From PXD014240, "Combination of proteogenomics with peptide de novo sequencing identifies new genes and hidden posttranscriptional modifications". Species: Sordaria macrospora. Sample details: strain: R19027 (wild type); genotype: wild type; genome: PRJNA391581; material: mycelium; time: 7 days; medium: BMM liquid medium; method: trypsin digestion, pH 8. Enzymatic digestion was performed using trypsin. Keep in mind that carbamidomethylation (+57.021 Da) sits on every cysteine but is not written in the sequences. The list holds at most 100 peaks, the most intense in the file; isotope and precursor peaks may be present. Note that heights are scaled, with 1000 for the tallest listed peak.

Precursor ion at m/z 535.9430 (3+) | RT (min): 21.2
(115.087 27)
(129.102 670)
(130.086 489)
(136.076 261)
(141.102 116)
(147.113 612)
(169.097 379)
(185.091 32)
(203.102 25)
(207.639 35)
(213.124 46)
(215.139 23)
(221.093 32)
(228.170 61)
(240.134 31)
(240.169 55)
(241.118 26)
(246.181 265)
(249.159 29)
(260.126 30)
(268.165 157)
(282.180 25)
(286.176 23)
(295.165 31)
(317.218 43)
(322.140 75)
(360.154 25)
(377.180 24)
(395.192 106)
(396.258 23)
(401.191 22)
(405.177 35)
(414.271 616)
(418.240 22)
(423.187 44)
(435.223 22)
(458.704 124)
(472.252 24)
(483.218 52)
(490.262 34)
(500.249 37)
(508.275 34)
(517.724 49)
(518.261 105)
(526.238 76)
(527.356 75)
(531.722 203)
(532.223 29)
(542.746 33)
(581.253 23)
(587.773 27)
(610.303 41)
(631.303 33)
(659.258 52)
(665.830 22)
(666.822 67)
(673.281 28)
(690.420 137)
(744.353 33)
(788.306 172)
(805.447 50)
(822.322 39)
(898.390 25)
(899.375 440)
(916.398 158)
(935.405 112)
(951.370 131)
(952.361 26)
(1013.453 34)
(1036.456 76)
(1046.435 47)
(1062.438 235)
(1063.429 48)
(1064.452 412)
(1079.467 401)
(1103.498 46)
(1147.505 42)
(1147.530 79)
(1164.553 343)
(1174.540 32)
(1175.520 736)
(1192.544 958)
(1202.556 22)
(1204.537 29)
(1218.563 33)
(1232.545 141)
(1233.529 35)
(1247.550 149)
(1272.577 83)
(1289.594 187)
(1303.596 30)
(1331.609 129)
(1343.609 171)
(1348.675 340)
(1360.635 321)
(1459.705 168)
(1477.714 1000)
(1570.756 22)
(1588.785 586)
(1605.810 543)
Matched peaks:
- y12, 1477.71
- b9, 1192.54
- b9-NH3, 1175.52
- y1-H2O, 129.10
- y4, 414.27
- y1, 147.11
- precursor, 1605.81
- y1-NH3, 130.09
- b7-NH3, 899.38
- b8, 1079.47
- internal PA, 169.10
- a9, 1164.55
- y11, 1348.68
- b11, 1360.64
- y2, 246.18
- immonium Y, 136.08
- b8-NH3, 1062.44
- b8-NH3^2, 531.72
- b10, 1289.59
- b11-NH3, 1343.61
- b12, 1459.71
- b7, 916.40
- internal PAV, 268.17
- y6, 690.42
- b7^2, 458.70
- internal PA-CO, 141.10
- b10-NH3, 1272.58
- y5, 527.36
- y2-H2O, 228.17
- y7, 805.45
- y3, 317.22
- y4^2, 207.64
- b3-H2O^2, 185.09
- b9-H2O, 1174.54
- b2-H2O, 240.13
- b8-NH3^2 iso1, 532.22
- b9-H2O^2, 587.77
- b2-NH3, 241.12
- b7-H2O, 898.39
- internal LPA, 282.18
- y4-H2O, 396.26
- b6^2, 401.19
- y11-H2O^2, 665.83
Peptide matches:
- KEEREEDYLPAVK (99%)
Elemental formula: C70H112N18O25
Theoretical neutral mass: 1604.8046 Da
Bond coverage: 9 of 12
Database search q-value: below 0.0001
Measured neutral mass: 1604.807 Da
Residues whose order the peaks leave open: E3-E6